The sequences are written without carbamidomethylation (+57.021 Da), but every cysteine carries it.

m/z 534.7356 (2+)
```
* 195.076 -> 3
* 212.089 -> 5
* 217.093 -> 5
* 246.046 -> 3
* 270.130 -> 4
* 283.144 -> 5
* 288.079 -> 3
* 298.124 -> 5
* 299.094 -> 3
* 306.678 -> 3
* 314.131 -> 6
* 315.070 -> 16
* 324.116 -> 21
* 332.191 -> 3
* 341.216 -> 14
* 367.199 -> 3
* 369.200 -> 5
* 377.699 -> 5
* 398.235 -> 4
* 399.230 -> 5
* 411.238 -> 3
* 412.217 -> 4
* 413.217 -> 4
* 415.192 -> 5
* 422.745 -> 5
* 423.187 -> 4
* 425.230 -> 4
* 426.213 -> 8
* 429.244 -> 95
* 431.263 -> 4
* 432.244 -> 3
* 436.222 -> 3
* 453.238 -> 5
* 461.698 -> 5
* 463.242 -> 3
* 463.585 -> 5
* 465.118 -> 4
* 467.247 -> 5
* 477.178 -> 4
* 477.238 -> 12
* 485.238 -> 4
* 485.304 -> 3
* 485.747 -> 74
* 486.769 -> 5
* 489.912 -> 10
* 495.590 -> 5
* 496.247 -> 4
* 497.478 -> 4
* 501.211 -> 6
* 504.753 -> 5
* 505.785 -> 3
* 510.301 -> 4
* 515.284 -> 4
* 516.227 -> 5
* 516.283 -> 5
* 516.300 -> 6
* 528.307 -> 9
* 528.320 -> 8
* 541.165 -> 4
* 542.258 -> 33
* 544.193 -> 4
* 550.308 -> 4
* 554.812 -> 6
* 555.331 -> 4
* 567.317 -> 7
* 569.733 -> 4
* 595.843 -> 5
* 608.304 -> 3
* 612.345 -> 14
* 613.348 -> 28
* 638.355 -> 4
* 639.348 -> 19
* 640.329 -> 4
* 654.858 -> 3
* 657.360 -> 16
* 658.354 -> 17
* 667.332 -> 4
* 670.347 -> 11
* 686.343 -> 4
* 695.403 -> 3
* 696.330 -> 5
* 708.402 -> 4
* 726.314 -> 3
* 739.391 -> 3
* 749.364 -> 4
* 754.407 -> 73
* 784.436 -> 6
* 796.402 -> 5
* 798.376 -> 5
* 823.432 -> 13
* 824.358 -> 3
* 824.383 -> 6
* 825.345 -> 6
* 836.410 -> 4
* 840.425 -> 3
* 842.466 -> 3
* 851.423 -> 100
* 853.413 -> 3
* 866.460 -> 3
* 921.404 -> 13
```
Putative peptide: FS(+79.97)PEVPGQK
Confidence in the match: 0.99
PTMs: phosphorylation on S2
Elemental formula: C45H70N11O17P
Calculated monoisotopic mass: 1067.4689 Da
Explained intensity: 43%
Bond coverage: 6 of 8
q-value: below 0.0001
Observed mass: 1067.457 Da
Peaks accounted for:
mz,ion
332.191,y3
429.244,y4
528.320,y5
657.360,y6
754.407,y7
921.404,y8
315.070,b2
541.165,b4
412.217,y4-NH3
639.348,y6-H2O
640.329,y6-NH3
369.200,y7-NH3^2
823.432,y8-H3PO4
217.093,b2-H3PO4
542.258,b5-H3PO4
696.330,b7-H3PO4
824.383,b8-H3PO4
485.747,precursor-H3PO4^2
608.304,PEVPGQ internal

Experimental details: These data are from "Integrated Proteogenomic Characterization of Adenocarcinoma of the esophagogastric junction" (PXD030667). The biological source of the sample is Homo sapiens. Proteolysis: trypsin. Measured on autoflex.